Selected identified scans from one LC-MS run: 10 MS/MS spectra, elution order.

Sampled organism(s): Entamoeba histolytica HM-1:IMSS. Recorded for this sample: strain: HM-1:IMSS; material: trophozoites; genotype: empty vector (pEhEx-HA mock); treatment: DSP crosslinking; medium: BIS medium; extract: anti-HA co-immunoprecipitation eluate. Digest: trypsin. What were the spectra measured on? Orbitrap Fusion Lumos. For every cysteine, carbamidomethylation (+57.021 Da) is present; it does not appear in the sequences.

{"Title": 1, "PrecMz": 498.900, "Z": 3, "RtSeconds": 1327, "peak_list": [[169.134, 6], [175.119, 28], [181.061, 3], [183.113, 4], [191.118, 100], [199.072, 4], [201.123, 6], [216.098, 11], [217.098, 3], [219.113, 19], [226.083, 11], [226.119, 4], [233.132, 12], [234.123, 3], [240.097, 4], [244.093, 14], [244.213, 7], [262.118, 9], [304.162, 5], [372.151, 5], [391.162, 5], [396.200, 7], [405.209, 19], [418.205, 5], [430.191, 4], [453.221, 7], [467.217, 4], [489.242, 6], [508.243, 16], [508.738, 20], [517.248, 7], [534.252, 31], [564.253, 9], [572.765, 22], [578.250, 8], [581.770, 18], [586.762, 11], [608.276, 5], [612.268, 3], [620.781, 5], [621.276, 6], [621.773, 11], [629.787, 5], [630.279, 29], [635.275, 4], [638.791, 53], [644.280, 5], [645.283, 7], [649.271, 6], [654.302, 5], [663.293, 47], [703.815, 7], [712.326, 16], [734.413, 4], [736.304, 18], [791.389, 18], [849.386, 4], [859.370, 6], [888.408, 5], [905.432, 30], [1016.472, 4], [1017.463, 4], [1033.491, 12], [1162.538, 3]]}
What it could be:
1) AFNEQNKEETER 99%
Share of listed intensity explained: 76% | Protein's organism: Entamoeba histolytica
Peaks accounted for:
| m/z | ion |
|---|---|
| 175.12 | y1 |
| 304.16 | y2 |
| 405.21 | y3 |
| 534.25 | y4 |
| 663.29 | y5 |
| 791.39 | y6 |
| 396.20 | y6(2+) |
| 905.43 | y7 |
| 453.22 | y7(2+) |
| 1033.49 | y8 |
| 517.25 | y8(2+) |
| 1162.54 | y9 |
| 581.77 | y9(2+) |
| 638.79 | y10(2+) |
| 712.33 | y11(2+) |
| 219.11 | b2 |
| 645.28 | y5-18 |
| 888.41 | y7-17 |
| 1016.47 | y8-17 |
| 508.24 | y8-18(2+) |
| 508.74 | y8-17(2+) |
| 572.77 | y9-18(2+) |
| 629.79 | y10-18(2+) |
| 630.28 | y10-17(2+) |
| 703.82 | y11-17(2+) |
| 191.12 | a2 |
| 216.10 | internal NE-28 |
| 226.08 | internal NE-18 |
| 234.12 | internal FN-28 |
| 244.09 | internal NE |
| 262.12 | internal FN |
| 372.15 | internal NEQ |
| 391.16 | internal FNE |

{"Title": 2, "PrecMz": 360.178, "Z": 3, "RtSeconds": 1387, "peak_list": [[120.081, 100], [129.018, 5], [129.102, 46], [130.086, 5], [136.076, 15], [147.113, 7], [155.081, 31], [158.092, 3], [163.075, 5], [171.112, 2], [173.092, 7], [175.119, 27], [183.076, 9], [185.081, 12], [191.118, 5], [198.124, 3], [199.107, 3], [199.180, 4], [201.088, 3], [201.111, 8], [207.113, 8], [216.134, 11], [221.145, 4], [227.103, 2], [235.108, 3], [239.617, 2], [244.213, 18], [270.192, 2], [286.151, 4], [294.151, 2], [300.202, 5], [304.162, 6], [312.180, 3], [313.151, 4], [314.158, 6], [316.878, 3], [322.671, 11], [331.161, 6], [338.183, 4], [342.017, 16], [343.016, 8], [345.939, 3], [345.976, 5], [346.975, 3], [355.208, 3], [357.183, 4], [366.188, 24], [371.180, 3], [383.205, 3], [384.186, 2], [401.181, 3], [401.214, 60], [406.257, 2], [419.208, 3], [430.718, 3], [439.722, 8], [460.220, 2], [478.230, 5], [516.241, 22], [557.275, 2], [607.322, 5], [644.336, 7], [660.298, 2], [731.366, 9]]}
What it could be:
1) EAFSKDPER 99%
Share of listed intensity explained: 61%
Peaks accounted for:
| m/z | ion |
|---|---|
| 175.12 | y1 |
| 304.16 | y2 |
| 401.21 | y3 |
| 201.11 | y3(2+) |
| 516.24 | y4 |
| 644.34 | y5 |
| 322.67 | y5(2+) |
| 731.37 | y6 |
| 366.19 | y6(2+) |
| 439.72 | y7(2+) |
| 201.09 | b2 |
| 158.09 | y1-17 |
| 286.15 | y2-18 |
| 383.21 | y3-18 |
| 384.19 | y3-17 |
| 314.16 | y5-17(2+) |
| 357.18 | y6-18(2+) |
| 430.72 | y7-18(2+) |
| 183.08 | b2-18 |
| 660.30 | b6-18 |
| 173.09 | a2 |
| 198.12 | internal SK-18 |
| 199.11 | internal PE-28 |
| 207.11 | internal FS-28 |
| 216.13 | internal SK |
| 227.10 | internal PE |
| 235.11 | internal FS |
| 313.15 | internal SKD-18 |
| 331.16 | internal SKD |
| 478.23 | internal FSKD |
| 120.08 | immonium F |

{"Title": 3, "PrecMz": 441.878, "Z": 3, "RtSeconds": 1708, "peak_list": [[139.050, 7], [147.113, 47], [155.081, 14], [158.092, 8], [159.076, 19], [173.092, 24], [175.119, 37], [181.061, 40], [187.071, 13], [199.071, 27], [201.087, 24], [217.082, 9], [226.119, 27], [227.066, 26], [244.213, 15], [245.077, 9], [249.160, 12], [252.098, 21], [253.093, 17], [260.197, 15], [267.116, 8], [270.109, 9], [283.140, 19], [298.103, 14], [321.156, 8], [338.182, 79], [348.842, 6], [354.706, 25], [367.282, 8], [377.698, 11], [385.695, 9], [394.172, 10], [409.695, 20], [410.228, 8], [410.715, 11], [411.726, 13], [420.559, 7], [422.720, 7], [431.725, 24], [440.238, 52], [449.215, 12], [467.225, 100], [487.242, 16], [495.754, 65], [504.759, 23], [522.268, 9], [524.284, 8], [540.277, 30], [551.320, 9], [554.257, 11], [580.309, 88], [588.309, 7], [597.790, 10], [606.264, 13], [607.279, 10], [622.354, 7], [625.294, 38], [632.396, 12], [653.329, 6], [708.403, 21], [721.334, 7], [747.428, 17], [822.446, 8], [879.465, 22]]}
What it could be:
1) EDAEGNKIEYR 99%
Share of listed intensity explained: 58% | Protein's organism: Entamoeba histolytica
Peaks accounted for:
| m/z | ion |
|---|---|
| 175.12 | y1 |
| 338.18 | y2 |
| 467.23 | y3 |
| 580.31 | y4 |
| 708.40 | y5 |
| 354.71 | y5(2+) |
| 822.45 | y6 |
| 411.73 | y6(2+) |
| 879.47 | y7 |
| 440.24 | y7(2+) |
| 504.76 | y8(2+) |
| 540.28 | y9(2+) |
| 597.79 | y10(2+) |
| 245.08 | b2 |
| 158.09 | y1-17 |
| 321.16 | y2-17 |
| 449.22 | y3-18 |
| 431.73 | y7-17(2+) |
| 495.75 | y8-18(2+) |
| 227.07 | b2-18 |
| 298.10 | b3-18 |
| 217.08 | a2 |
| 159.08 | internal DA-28 |
| 173.09 | internal AE-28 |
| 187.07 | internal DA |
| 201.09 | internal AE |
Likely also present: HDTSLALK, 2+, precursor 442.75. Ions: y1 147.11, b2 253.09, y2 260.20, b5 554.26, b6 625.29, y6 632.40, y7 747.43

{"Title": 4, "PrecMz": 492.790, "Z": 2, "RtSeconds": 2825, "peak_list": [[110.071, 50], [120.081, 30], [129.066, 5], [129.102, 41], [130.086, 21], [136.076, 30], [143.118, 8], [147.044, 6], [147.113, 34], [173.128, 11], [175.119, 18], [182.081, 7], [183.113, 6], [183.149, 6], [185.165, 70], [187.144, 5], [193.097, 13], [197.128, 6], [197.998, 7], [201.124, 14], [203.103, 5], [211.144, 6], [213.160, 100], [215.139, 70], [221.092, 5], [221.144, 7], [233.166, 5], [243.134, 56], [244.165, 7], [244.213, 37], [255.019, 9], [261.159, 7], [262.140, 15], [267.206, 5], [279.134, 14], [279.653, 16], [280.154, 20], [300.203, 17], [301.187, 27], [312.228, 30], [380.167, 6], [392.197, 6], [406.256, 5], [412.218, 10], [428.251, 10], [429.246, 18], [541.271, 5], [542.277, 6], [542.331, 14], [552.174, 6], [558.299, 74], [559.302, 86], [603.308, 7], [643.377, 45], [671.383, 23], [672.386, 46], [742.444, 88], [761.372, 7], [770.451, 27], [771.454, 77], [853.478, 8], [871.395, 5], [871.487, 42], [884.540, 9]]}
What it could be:
1) IEVTIQGPK 99%
Share of listed intensity explained: 33% | Protein's organism: Entamoeba histolytica
Peaks accounted for:
| m/z | ion |
|---|---|
| 147.11 | y1 |
| 244.17 | y2 |
| 301.19 | y3 |
| 429.25 | y4 |
| 542.33 | y5 |
| 643.38 | y6 |
| 742.44 | y7 |
| 871.49 | y8 |
| 243.13 | b2 |
| 129.10 | y1-18 |
| 130.09 | y1-17 |
| 412.22 | y4-17 |
| 853.48 | y8-18 |
| 215.14 | a2 |
Likely also present: VLVLPASQR, 2+, precursor 491.81. Ions: y1 175.12, b2 213.16, b3 312.23, y5 558.30, y6 671.38, y7 770.45

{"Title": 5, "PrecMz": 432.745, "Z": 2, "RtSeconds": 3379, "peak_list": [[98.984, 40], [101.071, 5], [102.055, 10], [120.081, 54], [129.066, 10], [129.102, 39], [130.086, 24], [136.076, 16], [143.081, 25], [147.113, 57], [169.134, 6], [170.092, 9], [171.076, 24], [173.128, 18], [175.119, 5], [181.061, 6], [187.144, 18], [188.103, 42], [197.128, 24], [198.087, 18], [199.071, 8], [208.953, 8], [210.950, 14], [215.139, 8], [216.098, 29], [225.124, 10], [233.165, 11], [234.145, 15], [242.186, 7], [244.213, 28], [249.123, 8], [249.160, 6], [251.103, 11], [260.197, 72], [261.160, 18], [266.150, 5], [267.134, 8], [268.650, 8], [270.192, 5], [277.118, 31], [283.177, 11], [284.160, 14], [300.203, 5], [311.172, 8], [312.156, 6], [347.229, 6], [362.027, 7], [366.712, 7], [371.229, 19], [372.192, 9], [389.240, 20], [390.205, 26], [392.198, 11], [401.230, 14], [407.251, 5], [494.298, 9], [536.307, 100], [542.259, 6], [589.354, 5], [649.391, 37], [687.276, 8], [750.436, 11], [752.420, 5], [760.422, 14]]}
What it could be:
1) NTIFEIK 99%
Share of listed intensity explained: 64%
Peaks accounted for:
| m/z | ion |
|---|---|
| 147.11 | y1 |
| 260.20 | y2 |
| 389.24 | y3 |
| 536.31 | y4 |
| 649.39 | y5 |
| 750.44 | y6 |
| 216.10 | b2 |
| 129.10 | y1-18 |
| 130.09 | y1-17 |
| 242.19 | y2-18 |
| 371.23 | y3-18 |
| 198.09 | b2-18 |
| 199.07 | b2-17 |
| 311.17 | b3-18 |
| 312.16 | b3-17 |
| 188.10 | a2 |
| 187.14 | internal TI-28 |
| 197.13 | internal TI-18 |
| 215.14 | internal TI |
| 233.17 | internal IF-28 |
| 249.12 | internal FE-28 |
| 261.16 | internal IF |
| 277.12 | internal FE |
| 372.19 | internal IFE-18 |
| 390.21 | internal IFE |
| 102.06 | immonium E |
| 120.08 | immonium F |

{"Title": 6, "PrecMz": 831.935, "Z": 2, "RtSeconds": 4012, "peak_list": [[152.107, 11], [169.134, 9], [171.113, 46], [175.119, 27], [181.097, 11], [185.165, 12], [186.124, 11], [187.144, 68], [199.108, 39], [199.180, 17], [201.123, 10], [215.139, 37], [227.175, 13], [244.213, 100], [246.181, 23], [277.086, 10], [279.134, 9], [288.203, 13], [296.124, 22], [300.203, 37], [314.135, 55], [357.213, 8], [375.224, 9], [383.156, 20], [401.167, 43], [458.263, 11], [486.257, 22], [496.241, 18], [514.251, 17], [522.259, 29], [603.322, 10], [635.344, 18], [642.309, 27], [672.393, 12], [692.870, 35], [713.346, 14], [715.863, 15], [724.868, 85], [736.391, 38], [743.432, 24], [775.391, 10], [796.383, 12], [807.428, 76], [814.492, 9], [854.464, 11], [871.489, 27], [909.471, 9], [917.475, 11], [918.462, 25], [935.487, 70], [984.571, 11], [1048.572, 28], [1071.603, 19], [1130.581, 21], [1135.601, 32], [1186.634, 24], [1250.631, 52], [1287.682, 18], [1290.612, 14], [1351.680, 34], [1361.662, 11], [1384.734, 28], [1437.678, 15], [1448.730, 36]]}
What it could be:
1) LTPTDSLQATIM(ox)EVK 99%
Share of listed intensity explained: 73% | Protein's organism: Entamoeba histolytica
Peaks accounted for:
| m/z | ion |
|---|---|
| 246.18 | y2 |
| 375.22 | y3 |
| 522.26 | y4 |
| 635.34 | y5 |
| 736.39 | y6 |
| 807.43 | y7 |
| 935.49 | y8 |
| 1048.57 | y9 |
| 1135.60 | y10 |
| 1250.63 | y11 |
| 1351.68 | y12 |
| 1448.73 | y13 |
| 724.87 | y13(2+) |
| 775.39 | y14(2+) |
| 215.14 | b2 |
| 357.21 | y3-18 |
| 458.26 | y4-64 |
| 672.39 | y6-64 |
| 743.43 | y7-64 |
| 871.49 | y8-64 |
| 917.48 | y8-18 |
| 918.46 | y8-17 |
| 984.57 | y9-64 |
| 1071.60 | y10-64 |
| 1186.63 | y11-64 |
| 1287.68 | y12-64 |
| 1384.73 | y13-64 |
| 692.87 | y13-64(2+) |
| 715.86 | y13-18(2+) |
| 909.47 | b9-18 |
| 187.14 | a2 |
| 171.11 | internal TP-28 |
| 181.10 | internal TP-18 |
| 199.11 | internal TP |
| 201.12 | internal SL |
| 277.09 | internal M(ox)E |
| 296.12 | internal PTD-18 |
| 314.14 | internal PTD |
| 401.17 | internal PTDS |
| 514.25 | internal PTDSL |
| 642.31 | internal PTDSLQ |

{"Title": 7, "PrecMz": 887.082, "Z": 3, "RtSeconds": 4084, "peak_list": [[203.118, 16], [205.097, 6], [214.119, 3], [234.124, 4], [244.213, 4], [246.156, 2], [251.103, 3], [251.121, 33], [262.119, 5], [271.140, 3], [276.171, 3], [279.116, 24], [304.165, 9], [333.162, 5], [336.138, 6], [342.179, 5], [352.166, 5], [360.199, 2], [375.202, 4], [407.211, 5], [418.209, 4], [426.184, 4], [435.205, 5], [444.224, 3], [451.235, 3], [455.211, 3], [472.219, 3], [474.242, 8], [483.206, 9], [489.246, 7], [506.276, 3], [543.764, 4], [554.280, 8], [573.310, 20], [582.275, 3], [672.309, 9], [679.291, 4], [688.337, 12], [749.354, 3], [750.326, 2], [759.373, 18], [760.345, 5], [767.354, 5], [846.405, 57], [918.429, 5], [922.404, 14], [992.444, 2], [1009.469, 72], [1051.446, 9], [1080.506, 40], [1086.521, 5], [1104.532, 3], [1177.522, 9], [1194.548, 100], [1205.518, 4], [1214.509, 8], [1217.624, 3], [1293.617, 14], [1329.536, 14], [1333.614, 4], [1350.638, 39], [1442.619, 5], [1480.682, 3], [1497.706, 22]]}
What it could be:
1) NFIKGEDNVSLIDYEYSGYNYR 90%
Share of listed intensity explained: 13% | Protein's organism: Entamoeba histolytica
Peaks accounted for:
| m/z | ion |
|---|---|
| 672.31 | y5 |
| 922.40 | y7 |
| 1051.45 | y8 |
| 1214.51 | y9 |
| 1329.54 | y10 |
| 1442.62 | y11 |
| 262.12 | b2 |
| 375.20 | b3 |
| 918.43 | b8 |
| 1104.53 | b10 |
| 1217.62 | b11 |
| 1086.52 | b10-18 |
| 543.76 | b10-18(2+) |
| 234.12 | a2 |

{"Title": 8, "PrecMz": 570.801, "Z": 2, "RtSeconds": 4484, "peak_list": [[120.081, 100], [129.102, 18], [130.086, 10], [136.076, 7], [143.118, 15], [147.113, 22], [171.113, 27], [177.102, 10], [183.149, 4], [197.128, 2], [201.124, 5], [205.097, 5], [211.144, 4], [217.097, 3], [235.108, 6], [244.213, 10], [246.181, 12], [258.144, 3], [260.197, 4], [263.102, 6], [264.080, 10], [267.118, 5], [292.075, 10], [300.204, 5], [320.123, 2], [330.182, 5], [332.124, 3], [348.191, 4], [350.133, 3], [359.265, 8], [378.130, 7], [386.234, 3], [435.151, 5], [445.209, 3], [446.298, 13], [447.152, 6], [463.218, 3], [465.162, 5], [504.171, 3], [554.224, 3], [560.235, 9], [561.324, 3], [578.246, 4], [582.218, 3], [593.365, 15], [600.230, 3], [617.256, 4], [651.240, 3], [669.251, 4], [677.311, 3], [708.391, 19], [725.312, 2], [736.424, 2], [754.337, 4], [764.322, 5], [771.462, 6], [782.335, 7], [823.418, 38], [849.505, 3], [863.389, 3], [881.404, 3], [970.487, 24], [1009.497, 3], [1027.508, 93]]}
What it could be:
1) IGFDDFSLVK 99%
Share of listed intensity explained: 79% | Protein's organism: Entamoeba histolytica
Peaks accounted for:
| m/z | ion |
|---|---|
| 147.11 | y1 |
| 246.18 | y2 |
| 359.27 | y3 |
| 446.30 | y4 |
| 593.37 | y5 |
| 708.39 | y6 |
| 823.42 | y7 |
| 970.49 | y8 |
| 1027.51 | y9 |
| 171.11 | b2 |
| 782.34 | b7 |
| 129.10 | y1-18 |
| 130.09 | y1-17 |
| 1009.50 | y9-18 |
| 764.32 | b7-18 |
| 143.12 | a2 |
| 754.34 | a7 |
| 177.10 | internal GF-28 |
| 201.12 | internal SL |
| 205.10 | internal GF |
| 217.10 | internal FS-18 |
| 235.11 | internal FS |
| 263.10 | internal FD |
| 320.12 | internal GFD |
| 330.18 | internal FSL-18 |
| 332.12 | internal DFS-18 |
| 348.19 | internal FSL |
| 350.13 | internal DFS |
| 378.13 | internal FDD |
| 435.15 | internal GFDD |
| 463.22 | internal DFSL |
| 465.16 | internal DDFS |
| 120.08 | immonium F |

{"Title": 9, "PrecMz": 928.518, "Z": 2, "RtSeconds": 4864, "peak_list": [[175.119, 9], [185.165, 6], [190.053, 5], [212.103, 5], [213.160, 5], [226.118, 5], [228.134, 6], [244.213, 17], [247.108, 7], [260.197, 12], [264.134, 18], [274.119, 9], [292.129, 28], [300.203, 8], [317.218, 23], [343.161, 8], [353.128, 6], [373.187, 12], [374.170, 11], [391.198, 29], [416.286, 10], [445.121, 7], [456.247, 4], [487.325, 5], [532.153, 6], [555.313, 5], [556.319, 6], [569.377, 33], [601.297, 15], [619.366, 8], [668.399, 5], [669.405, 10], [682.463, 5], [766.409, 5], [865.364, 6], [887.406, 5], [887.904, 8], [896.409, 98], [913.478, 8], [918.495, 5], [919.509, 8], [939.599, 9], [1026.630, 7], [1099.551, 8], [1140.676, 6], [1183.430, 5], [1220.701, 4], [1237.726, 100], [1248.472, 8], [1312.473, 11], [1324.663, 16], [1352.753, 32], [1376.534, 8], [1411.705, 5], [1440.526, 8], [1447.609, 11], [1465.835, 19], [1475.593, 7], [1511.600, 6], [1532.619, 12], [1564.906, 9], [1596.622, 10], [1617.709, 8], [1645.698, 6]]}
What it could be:
1) QYVIDPNSGSLIPALIR 99%
Share of listed intensity explained: 48% | Protein's organism: Entamoeba histolytica
Peaks accounted for:
| m/z | ion |
|---|---|
| 175.12 | y1 |
| 569.38 | y5 |
| 682.46 | y6 |
| 939.60 | y9 |
| 1026.63 | y10 |
| 1140.68 | y11 |
| 1237.73 | y12 |
| 619.37 | y12(2+) |
| 1352.75 | y13 |
| 1465.84 | y14 |
| 1564.91 | y15 |
| 292.13 | b2 |
| 391.20 | b3 |
| 1220.70 | y12-17 |
| 274.12 | b2-18 |
| 373.19 | b3-18 |
| 374.17 | b3-17 |
| 601.30 | b5-18 |
| 264.13 | a2 |
| 919.51 | p-18(2+) |
| 185.17 | internal VI-28 |
| 212.10 | internal PN |
| 213.16 | internal VI |

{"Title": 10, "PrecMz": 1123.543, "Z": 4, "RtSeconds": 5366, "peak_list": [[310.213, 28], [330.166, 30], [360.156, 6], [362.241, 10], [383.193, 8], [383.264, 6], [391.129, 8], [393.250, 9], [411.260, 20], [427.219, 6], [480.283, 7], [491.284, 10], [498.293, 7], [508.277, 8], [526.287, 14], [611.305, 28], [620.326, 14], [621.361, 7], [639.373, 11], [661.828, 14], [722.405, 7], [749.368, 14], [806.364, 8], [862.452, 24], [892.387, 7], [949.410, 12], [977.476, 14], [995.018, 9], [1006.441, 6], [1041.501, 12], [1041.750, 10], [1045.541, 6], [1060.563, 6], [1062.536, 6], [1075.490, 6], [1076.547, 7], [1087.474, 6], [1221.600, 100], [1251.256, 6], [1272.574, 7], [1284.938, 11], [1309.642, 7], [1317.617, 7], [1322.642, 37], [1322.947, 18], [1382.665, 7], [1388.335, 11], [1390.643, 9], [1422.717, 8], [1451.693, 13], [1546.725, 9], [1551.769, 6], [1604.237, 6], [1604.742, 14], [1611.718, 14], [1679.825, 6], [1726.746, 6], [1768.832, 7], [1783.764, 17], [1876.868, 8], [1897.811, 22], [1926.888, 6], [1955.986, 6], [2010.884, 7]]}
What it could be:
1) VETPVITSQTDIDALQHVLEQYINGDCETPFDLEEESKK 99%
Share of listed intensity explained: 78% | Protein's organism: Entamoeba histolytica
Peaks accounted for:
| m/z | ion |
|---|---|
| 362.24 | y3 |
| 491.28 | y4 |
| 620.33 | y5 |
| 749.37 | y6 |
| 862.45 | y7 |
| 977.48 | y8 |
| 1221.60 | y10 |
| 611.31 | y10(2+) |
| 1322.64 | y11 |
| 661.83 | y11(2+) |
| 1451.69 | y12 |
| 1611.72 | y13 |
| 806.36 | y13(2+) |
| 1726.75 | y14 |
| 1783.76 | y15 |
| 892.39 | y15(2+) |
| 1897.81 | y16 |
| 949.41 | y16(2+) |
| 2010.88 | y17 |
| 1087.47 | y18(2+) |
| 1272.57 | y21(2+) |
| 1390.64 | y23(2+) |
| 1546.73 | y26(2+) |
| 1604.24 | y27(2+) |
| 1768.83 | y30(2+) |
| 1251.26 | y32(3+) |
| 1926.89 | y33(2+) |
| 1284.94 | y33(3+) |
| 330.17 | b3 |
| 427.22 | b4 |
| 526.29 | b5 |
| 639.37 | b6 |
| 508.28 | b5-18 |
| 621.36 | b6-18 |
| 722.41 | b7-18 |
| 1382.67 | b13-17 |
| 498.29 | a5 |
| 310.21 | internal PVI |
| 360.16 | internal PFD |
| 391.13 | internal CET |
| 411.26 | internal TPVI |
| 1604.74 | y27(2+)+i |